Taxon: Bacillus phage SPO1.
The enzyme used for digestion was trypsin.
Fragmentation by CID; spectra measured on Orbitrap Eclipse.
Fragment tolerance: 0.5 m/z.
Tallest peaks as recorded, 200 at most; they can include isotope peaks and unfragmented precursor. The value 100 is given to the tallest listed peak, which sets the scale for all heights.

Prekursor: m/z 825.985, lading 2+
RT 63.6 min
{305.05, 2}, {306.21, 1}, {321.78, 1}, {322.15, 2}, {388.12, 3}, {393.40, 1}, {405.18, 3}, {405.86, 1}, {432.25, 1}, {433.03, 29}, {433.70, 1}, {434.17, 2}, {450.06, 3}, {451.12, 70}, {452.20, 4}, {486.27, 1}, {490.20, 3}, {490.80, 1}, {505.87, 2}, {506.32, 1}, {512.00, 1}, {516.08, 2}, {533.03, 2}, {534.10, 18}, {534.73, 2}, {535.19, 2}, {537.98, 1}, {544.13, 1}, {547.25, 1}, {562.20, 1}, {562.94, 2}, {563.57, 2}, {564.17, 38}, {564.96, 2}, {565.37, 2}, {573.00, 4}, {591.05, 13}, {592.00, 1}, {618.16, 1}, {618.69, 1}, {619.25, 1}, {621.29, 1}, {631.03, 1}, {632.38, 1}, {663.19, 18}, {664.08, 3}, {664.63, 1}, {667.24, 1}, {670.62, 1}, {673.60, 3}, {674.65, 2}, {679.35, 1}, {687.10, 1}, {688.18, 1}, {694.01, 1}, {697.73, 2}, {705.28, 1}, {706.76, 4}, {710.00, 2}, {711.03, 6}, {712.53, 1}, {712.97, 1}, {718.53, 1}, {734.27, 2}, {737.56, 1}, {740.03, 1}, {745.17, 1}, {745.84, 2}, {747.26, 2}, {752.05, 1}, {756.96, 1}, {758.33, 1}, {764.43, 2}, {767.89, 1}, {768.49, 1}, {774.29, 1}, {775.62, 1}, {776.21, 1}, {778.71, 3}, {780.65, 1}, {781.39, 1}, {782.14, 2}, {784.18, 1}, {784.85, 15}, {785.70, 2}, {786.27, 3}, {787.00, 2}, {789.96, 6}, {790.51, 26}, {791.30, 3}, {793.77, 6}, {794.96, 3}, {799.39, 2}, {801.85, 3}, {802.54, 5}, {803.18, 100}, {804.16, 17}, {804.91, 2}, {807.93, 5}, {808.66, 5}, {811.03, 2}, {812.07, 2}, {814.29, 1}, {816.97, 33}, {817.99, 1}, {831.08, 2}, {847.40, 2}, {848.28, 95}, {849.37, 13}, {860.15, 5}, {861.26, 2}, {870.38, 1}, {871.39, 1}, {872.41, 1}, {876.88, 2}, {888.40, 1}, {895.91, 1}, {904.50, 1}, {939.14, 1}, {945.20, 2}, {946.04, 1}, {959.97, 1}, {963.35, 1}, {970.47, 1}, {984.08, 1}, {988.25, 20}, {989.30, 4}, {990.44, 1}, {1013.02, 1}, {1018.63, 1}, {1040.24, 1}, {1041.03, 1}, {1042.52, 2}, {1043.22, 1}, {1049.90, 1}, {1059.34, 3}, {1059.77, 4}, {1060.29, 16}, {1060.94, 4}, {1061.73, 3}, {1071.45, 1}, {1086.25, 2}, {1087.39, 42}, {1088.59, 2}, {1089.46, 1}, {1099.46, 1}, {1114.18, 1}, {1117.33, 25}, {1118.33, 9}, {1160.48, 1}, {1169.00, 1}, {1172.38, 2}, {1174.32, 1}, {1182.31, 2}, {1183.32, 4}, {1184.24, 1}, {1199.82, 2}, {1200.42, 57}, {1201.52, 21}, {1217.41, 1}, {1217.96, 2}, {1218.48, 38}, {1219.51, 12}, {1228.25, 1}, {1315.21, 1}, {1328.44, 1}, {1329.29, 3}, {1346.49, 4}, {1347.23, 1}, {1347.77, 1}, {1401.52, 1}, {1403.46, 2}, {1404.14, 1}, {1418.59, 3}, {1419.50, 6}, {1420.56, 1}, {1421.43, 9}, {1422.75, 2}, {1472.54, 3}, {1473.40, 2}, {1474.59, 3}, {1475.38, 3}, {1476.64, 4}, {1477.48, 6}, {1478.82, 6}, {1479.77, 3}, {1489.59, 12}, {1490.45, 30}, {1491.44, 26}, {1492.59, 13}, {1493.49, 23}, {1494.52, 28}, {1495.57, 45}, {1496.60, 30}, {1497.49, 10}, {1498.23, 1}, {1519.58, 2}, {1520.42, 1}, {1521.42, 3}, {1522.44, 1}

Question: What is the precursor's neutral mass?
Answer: The value is 1649.955 Da, the product of (m/z − 1.00728) and 2.

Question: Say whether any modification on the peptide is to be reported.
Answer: Yes. Mods: a TMTpro tag on the N-terminus and a TMTpro tag on K10.

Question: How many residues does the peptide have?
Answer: Number of residues: 10.

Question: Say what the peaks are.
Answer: 451.12 -> y1, 564.17 -> y2, 663.19 -> y3, 791.30 -> y4, 848.28 -> y5, 1060.29 -> y7, 1117.33 -> y8, 1218.48 -> y9, 433.03 -> b1, 534.10 -> b2, 591.05 -> b3, 803.18 -> b5, 860.15 -> b6, 988.25 -> b7, 1087.39 -> b8, 1200.42 -> b9, 516.08 -> b2-H2O, 786.27 -> b5-NH3, 1183.32 -> b9-NH3, 405.18 -> a1, 1059.34 -> a8, 816.97 -> parent-H2O++, 452.20 -> y1 M+1, 592.00 -> b3 M+1, 664.08 -> y3 M+1, 804.16 -> b5 M+1, 849.37 -> y5 M+1, 861.26 -> b6 M+1, 989.30 -> b7 M+1, 1118.33 -> y8 M+1, 1184.24 -> b9-NH3 M+1, 1201.52 -> b9 M+1, 1219.51 -> y9 M+1

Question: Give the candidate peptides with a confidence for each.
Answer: {"(tmtpro)-QTGPDGQVIK(tmtpro)": "99%"}

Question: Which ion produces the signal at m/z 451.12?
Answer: The ion y1 accounts for m/z 451.12: the last residue (K), charge 1+.